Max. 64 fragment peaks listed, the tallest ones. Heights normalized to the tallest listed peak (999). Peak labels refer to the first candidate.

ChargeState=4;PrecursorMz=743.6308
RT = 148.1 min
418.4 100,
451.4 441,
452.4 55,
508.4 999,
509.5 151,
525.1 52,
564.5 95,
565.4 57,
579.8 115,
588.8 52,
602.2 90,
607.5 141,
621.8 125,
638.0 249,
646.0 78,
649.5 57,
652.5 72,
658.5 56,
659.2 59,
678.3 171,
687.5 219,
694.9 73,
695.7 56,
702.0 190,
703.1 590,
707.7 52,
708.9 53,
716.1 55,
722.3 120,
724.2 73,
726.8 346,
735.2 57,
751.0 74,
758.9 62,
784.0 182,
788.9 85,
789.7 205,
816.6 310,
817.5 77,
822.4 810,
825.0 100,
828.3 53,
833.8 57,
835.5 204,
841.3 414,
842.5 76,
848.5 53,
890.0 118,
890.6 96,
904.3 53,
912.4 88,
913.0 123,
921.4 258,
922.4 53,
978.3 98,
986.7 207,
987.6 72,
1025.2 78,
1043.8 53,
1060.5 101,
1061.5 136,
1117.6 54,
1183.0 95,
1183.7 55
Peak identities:
| m/z | ion |
|---|---|
| 451.4 | y1 +K(tmtpro) |
| 508.4 | y2 +G |
| 607.5 | y3 +V |
| 687.5 | y9^2 |
| 841.3 | y12^2 +NPP |
| 418.4 | b1 +(tmtpro)-I |
| 816.6 | b4 +PDW |
| 703.1 | b9^2 |
| 921.4 | b13^2 |
| 986.7 | b14^2 +M |
| 1183.0 | b17^2 +MFD |
| 452.4 | y1 isotope |
| 509.5 | y2 isotope |
| 817.5 | b4 isotope |
Rank 1: (tmtpro)-IPDWC(cam)SLNNPPLEMMFDVGK(tmtpro)
Probability: 90%
Chemical formula: C121[13C]14H209N27[15N]4O37S3; Mass error: +0.1 ppm; Backbone bonds with an ion: 10 of 19; Protein match: Actin-related protein 10 (Actr10, Q9QZB7); Organism: Mus musculus; Neutral mass: 2970.494 Da; Residues whose order the peaks leave open: P2-W4, C5-N8, L12-E13, M15-D17

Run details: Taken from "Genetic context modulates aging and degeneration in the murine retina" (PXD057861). This one is from Mus musculus. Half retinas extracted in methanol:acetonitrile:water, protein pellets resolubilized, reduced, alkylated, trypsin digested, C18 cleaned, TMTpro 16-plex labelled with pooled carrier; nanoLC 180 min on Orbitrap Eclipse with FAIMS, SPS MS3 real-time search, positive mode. Proteolysis was carried out with trypsin. The mass spectrometer used was Orbitrap Eclipse, with CID as the fragmentation method. Fragments were measured at unit resolution, so match them within 0.5 m/z.